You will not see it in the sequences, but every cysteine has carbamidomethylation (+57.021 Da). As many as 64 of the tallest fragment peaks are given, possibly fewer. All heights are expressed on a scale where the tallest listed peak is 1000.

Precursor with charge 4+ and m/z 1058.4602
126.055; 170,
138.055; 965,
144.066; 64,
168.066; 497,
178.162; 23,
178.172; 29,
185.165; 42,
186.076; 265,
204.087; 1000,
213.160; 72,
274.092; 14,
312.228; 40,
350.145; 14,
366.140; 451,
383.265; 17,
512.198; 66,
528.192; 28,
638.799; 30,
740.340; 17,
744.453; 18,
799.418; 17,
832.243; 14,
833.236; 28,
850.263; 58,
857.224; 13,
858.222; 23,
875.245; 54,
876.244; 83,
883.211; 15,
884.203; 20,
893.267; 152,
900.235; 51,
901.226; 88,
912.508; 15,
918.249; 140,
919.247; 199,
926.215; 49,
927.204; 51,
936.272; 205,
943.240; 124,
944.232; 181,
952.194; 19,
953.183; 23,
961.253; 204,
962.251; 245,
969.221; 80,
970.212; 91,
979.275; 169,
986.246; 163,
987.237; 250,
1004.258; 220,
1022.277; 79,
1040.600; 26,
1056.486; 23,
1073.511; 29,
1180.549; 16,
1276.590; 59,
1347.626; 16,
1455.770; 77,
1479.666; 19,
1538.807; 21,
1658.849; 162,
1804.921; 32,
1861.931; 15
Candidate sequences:
1. VLVAPPSEEANTTK carrying about 2774 Da of N-glycan of unsettled composition, taking the precursor as the M+1 isotope peak (very likely, 90%)
Observed mass: 4229.812 Da
Fragment annotation:
126.055; 170 ?,
138.055; 965 oxonium HexNAc fragment,
144.066; 64 oxonium HexNAc fragment,
168.066; 497 oxonium HexNAc-2H2O,
178.162; 23 ?,
178.172; 29 ?,
185.165; 42 a2,
186.076; 265 oxonium HexNAc-H2O,
204.087; 1000 oxonium HexNAc,
213.160; 72 b2,
274.092; 14 oxonium NeuAc-H2O,
312.228; 40 b3,
350.145; 14 ?,
366.140; 451 oxonium HexHexNAc,
383.265; 17 b4,
512.198; 66 oxonium HexHexNAcFuc,
528.192; 28 oxonium Hex2HexNAc,
638.799; 30 ?,
740.340; 17 ?,
744.453; 18 ?,
799.418; 17 ?,
832.243; 14 ?,
833.236; 28 ?,
850.263; 58 ?,
857.224; 13 ?,
858.222; 23 ?,
875.245; 54 ?,
876.244; 83 ?,
883.211; 15 ?,
884.203; 20 ?,
893.267; 152 ?,
900.235; 51 ?,
901.226; 88 ?,
912.508; 15 ?,
918.249; 140 ?,
919.247; 199 ?,
926.215; 49 ?,
927.204; 51 ?,
936.272; 205 ?,
943.240; 124 ?,
944.232; 181 ?,
952.194; 19 ?,
953.183; 23 ?,
961.253; 204 ?,
962.251; 245 ?,
969.221; 80 ?,
970.212; 91 ?,
979.275; 169 ?,
986.246; 163 ?,
987.237; 250 ?,
1004.258; 220 ?,
1022.277; 79 ?,
1040.600; 26 ?,
1056.486; 23 y10-NH3,
1073.511; 29 y10,
1180.549; 16 ?,
1276.590; 59 ?,
1347.626; 16 ?,
1455.770; 77 Y0,
1479.666; 19 ?,
1538.807; 21 ?,
1658.849; 162 Y1,
1804.921; 32 Y1+Fuc,
1861.931; 15 Y2

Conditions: The study develops StrucGP, an algorithm for interpreting site-specific N-glycan structures on intact glycopeptides from tandem mass spectra. Intact glycopeptides from mouse brain, Drosophila cells and a mixture of four standard glycoproteins were analysed, using different combinations of desalting and enrichment columns and exoglycosidase digestions (sialidase, fucosidase, hexosaminidase, galactosidase) to validate the structure assignments. The sample: organism: Mus musculus; material: brain; treatment: untreated; extract: C18 desalting, MAX then HILIC glycopeptide enrichment. Digestion was done with trypsin. Which instrument and fragmentation? Orbitrap Fusion Lumos and HCD.